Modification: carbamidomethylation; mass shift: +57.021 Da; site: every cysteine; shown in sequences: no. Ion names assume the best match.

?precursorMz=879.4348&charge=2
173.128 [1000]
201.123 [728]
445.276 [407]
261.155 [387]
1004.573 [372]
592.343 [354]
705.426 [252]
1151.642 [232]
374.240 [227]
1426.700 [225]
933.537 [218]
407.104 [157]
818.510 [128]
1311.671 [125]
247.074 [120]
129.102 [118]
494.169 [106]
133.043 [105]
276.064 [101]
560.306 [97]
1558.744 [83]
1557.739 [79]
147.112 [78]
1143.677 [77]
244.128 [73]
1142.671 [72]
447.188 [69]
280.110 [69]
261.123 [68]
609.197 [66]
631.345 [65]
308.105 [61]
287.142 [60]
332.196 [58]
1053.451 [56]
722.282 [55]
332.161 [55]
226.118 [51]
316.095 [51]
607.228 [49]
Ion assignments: 129.102 y1-H2O; 133.043 immonium C(cam); 147.112 y1; 173.128 a2; 201.123 b2; 244.128 y2-NH3; 247.074 int(MD); 261.155 y2; 276.064 int(DC); 280.110 int(CF-CO); 308.105 int(CF); 332.161 b3; 332.196 int(LFA); 374.240 y3; 407.104 int(MDC); 445.276 y4; 447.188 b4; 494.169 int(DCFA); 592.343 y5; 705.426 y6; 818.510 y7; 933.537 y8; 1004.573 y9; 1151.642 y10; 1311.671 y11; 1426.700 y12; 1557.739 y13; 1558.744 y13 M+1
Top hit: SLMDCFADILFALNK
Estimated confidence: 99%
Next best: none
Modified residues: only the fixed ones
Formula: C79H124N18O23S2
Theoretical neutral mass: 1756.8528 Da
Intensity explained: 89%
Protein match: Importin-13 (IPO13, O94829)
Taxon: Homo sapiens
Neutral mass: 1756.855 Da

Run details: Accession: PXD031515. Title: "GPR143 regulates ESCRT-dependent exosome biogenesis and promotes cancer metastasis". organism=Homo sapiens. Acquisition instrument: Q Exactive.